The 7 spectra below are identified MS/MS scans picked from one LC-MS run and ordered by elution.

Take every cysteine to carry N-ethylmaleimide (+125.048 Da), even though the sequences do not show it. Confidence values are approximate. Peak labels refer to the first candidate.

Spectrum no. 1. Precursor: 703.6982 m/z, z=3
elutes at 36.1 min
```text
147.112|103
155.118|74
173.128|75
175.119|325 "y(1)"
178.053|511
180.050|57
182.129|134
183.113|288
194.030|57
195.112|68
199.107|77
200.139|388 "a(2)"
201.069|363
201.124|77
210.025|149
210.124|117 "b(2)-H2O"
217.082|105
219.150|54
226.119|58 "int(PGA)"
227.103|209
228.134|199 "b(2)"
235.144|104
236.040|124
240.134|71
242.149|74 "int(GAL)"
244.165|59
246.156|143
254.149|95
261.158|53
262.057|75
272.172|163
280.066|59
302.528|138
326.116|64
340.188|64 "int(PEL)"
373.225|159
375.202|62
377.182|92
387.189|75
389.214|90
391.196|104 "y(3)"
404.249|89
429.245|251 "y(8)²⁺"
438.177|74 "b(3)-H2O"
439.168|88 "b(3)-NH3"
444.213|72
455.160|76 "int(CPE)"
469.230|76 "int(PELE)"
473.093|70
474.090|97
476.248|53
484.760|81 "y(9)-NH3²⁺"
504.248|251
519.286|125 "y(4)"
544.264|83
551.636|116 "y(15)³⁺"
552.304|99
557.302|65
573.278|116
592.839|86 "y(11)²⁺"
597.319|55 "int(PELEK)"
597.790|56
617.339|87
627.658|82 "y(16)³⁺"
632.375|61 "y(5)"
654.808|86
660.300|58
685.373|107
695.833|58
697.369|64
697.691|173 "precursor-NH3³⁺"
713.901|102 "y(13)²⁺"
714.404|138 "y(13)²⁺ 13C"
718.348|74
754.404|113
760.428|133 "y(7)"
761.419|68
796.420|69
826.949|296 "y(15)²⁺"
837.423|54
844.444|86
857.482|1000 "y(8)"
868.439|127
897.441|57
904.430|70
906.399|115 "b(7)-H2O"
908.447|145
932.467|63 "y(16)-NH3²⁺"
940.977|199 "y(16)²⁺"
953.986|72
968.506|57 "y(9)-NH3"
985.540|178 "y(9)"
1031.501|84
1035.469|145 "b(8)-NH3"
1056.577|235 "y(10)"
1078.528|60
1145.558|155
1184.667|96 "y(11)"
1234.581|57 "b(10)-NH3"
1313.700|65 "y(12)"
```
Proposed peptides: {"QVCPELEKAQPGALKSER at M+1": 0.99}
Explained intensity: 45% | From protein: Medium-chain acyl-CoA ligase ACSF2, mitochondrial (Acsf2, Q499N5) | Location: 192-209 | Organism: Rattus norvegicus | Neutral mass: 2108.073 Da (M+1 peak)

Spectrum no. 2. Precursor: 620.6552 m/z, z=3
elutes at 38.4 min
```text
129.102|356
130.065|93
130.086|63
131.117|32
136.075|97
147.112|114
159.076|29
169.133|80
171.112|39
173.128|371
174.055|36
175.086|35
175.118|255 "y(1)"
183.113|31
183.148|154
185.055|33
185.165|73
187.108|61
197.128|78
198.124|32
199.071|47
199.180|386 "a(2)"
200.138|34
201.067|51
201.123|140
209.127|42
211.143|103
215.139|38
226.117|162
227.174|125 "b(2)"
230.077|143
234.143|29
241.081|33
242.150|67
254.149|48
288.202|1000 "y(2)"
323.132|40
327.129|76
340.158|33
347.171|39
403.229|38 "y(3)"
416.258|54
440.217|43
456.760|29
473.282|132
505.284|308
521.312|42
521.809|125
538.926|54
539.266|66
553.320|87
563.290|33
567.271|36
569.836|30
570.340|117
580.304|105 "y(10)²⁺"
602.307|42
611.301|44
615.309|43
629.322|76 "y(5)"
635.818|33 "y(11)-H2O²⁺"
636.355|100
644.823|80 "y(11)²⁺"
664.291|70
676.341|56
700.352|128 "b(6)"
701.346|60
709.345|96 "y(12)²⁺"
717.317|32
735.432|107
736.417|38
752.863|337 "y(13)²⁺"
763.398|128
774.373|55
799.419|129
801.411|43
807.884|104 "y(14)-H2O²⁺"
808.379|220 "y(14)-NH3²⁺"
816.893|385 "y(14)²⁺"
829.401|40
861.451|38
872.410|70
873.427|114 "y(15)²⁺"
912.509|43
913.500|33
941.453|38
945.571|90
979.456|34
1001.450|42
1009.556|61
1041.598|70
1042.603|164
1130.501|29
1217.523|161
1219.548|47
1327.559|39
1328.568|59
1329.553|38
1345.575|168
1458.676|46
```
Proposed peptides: {"LLQSEESSSRLPEDIR at M+1": 0.99}
Explained intensity: 35% | From protein: Cytoskeleton-associated protein 4 (Ckap4, D3ZH41) | Location: 336-351 | Organism: Rattus norvegicus | Neutral mass: 1858.944 Da (M+1 peak)

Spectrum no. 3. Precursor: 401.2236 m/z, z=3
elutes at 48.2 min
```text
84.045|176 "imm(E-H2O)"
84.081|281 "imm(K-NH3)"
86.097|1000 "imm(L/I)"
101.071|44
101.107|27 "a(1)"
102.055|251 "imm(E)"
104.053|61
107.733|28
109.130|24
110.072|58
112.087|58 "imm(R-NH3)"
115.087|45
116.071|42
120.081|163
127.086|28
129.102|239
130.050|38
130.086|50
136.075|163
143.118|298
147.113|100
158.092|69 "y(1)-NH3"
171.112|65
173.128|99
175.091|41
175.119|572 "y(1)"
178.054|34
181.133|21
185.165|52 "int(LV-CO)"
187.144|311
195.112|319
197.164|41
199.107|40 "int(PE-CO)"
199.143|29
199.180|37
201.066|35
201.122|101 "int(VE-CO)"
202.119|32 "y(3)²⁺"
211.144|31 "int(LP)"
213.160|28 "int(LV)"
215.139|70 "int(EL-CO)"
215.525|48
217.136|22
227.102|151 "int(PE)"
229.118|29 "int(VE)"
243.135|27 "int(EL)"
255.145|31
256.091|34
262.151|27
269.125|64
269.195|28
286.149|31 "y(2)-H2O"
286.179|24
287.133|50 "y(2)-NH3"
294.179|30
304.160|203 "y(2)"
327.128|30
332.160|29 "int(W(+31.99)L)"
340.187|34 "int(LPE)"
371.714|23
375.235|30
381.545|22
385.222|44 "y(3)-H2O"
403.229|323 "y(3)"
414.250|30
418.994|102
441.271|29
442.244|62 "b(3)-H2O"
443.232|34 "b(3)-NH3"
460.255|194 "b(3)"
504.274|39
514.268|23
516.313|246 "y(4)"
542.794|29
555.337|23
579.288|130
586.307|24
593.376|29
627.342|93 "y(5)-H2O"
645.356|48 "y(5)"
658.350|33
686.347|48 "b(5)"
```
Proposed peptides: {"KW(+31.99)LPELVER": 0.90}
Explained intensity: 57% | From protein: Methylmalonate-semialdehyde/malonate-semialdehyde dehydrogenase [acylating], mitochondrial (Aldh6a1, Q02253) | Location: 331-339 | Organism: Rattus norvegicus | Neutral mass: 1200.649 Da

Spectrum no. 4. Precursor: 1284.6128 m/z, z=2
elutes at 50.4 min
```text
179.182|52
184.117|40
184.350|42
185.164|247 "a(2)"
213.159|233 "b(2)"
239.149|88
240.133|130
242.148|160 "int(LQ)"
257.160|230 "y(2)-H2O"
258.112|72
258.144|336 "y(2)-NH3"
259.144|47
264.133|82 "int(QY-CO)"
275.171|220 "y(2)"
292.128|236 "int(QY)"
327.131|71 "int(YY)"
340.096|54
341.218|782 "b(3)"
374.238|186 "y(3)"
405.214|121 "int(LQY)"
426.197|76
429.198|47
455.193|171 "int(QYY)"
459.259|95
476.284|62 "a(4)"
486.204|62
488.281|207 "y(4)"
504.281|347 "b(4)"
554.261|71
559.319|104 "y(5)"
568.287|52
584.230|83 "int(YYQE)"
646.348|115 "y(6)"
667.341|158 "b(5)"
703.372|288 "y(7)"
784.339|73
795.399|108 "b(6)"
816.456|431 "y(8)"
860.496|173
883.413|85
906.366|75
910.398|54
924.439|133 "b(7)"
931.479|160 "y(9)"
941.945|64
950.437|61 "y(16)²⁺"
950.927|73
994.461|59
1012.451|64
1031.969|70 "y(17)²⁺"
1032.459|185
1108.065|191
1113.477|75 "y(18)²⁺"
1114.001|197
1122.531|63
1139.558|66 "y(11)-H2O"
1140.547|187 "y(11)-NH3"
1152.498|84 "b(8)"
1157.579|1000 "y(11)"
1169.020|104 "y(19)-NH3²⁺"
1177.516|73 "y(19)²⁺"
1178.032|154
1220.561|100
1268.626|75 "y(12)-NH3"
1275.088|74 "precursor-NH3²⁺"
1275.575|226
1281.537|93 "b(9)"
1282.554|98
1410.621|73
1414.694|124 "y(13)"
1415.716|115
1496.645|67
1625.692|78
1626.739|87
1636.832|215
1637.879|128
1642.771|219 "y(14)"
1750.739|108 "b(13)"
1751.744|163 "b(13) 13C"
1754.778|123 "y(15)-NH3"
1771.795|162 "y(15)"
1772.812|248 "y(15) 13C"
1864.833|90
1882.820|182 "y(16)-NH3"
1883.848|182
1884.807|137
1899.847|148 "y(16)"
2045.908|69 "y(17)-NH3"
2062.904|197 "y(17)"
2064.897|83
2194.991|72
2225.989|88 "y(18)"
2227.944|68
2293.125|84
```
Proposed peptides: {"VLQYYQECEKPEDLGSANVQK at M+2": 0.99}
Explained intensity: 68% | Neutral mass: 2567.211 Da (M+2 peak)

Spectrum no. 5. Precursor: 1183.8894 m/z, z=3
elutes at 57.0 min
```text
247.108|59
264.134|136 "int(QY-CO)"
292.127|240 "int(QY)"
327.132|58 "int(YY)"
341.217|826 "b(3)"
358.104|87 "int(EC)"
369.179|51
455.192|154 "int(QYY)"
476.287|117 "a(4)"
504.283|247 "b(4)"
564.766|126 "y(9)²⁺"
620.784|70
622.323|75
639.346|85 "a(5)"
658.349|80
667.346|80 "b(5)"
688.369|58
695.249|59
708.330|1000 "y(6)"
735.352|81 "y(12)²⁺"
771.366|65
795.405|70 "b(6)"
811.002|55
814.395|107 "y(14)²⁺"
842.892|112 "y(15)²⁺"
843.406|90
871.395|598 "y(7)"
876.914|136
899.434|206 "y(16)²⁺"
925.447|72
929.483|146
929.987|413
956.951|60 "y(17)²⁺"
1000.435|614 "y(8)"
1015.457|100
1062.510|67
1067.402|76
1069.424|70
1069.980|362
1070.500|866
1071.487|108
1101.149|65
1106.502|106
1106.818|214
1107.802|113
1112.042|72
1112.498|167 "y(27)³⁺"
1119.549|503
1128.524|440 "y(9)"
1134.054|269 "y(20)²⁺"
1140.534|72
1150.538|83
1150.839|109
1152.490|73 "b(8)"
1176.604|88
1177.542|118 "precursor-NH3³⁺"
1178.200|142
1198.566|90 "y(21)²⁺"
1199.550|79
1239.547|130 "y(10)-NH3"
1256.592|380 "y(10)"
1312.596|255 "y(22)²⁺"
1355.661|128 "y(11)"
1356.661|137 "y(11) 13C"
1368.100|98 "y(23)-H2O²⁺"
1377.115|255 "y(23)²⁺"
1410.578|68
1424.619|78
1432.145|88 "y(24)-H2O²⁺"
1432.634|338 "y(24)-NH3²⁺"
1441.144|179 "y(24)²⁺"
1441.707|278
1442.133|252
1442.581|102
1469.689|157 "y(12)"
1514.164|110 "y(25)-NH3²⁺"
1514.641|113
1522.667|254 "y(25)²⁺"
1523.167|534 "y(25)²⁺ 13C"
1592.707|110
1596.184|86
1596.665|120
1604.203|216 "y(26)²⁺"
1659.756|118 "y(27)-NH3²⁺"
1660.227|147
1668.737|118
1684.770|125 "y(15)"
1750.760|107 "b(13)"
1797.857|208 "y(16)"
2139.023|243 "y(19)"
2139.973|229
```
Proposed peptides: {"VLQYYQECEKPEDLGSANVQKEYPSSFDR at M+2": 0.99}
Explained intensity: 61% | Neutral mass: 3548.646 Da (M+2 peak)

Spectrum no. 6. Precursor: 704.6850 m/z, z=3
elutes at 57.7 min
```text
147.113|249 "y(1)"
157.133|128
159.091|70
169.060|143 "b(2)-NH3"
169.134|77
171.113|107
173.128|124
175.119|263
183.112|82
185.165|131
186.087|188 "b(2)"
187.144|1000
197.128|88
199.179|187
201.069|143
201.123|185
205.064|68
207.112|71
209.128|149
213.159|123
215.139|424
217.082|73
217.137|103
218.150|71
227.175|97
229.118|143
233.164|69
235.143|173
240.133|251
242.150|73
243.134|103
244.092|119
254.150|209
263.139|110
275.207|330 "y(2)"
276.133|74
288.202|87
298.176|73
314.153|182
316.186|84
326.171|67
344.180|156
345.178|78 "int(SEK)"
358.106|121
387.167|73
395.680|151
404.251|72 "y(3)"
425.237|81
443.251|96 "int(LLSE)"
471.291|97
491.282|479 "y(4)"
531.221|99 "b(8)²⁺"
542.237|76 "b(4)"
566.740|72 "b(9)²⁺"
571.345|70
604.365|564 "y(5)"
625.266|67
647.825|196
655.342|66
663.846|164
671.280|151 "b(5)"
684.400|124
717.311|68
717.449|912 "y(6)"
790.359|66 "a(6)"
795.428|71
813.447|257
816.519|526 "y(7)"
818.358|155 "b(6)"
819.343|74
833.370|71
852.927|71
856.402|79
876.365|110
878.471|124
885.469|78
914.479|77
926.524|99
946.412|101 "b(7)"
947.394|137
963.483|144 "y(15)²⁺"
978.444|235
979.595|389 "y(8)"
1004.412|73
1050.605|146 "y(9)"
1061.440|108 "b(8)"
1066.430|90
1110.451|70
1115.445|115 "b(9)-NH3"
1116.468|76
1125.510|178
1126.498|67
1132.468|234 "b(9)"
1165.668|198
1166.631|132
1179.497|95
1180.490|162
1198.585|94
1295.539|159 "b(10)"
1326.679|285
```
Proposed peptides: {"GQKCEFQDAYVLLSEKK at M+1": 0.99}
Explained intensity: 36% | Neutral mass: 2111.033 Da (M+1 peak)

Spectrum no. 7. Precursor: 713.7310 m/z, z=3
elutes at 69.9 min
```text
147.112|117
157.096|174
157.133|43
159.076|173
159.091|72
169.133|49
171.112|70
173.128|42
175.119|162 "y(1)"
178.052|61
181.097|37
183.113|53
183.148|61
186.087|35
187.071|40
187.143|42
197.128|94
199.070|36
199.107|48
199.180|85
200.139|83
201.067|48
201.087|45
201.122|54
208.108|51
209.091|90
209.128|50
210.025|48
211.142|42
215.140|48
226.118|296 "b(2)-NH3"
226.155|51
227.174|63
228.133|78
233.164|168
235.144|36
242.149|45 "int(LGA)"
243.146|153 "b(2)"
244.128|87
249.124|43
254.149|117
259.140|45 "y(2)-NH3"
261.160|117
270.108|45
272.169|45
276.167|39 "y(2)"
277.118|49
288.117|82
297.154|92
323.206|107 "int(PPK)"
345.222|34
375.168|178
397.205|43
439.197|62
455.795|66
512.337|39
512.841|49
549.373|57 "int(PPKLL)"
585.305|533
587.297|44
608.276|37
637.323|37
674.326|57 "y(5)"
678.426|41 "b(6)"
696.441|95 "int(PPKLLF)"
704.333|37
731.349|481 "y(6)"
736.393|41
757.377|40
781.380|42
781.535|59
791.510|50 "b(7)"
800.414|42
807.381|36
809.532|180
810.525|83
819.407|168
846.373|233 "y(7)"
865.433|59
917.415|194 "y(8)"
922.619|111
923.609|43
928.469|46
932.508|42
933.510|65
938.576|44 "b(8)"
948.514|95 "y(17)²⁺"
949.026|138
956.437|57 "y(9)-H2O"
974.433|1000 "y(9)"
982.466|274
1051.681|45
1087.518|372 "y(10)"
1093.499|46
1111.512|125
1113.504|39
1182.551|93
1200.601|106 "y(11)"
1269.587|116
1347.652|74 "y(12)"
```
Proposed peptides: {"KNPPKLLFLLGADGGCITR at M+1": 0.99}
Explained intensity: 39% | From protein: NADH-ubiquinone oxidoreductase 75 kDa subunit, mitochondrial (Ndufs1, Q66HF1) | Location: 539-557 | Organism: Rattus norvegicus | Neutral mass: 2138.171 Da (M+1 peak)

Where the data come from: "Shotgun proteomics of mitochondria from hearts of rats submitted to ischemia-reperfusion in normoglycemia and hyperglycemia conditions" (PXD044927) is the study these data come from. The sample was prepared from Rattus norvegicus. Mitochondria isolated from perfused hearts; proteins briefly run into SDS-PAGE, single band excised, trypsin digested; label-free LC-MS/MS on Q Exactive HF. The sample: material: cardiac mitochondria; treatment: ex vivo ischemia-reperfusion; medium: hyperglycemic Krebs-Henseleit buffer. Digestion enzyme: trypsin. The data come from Q Exactive HF.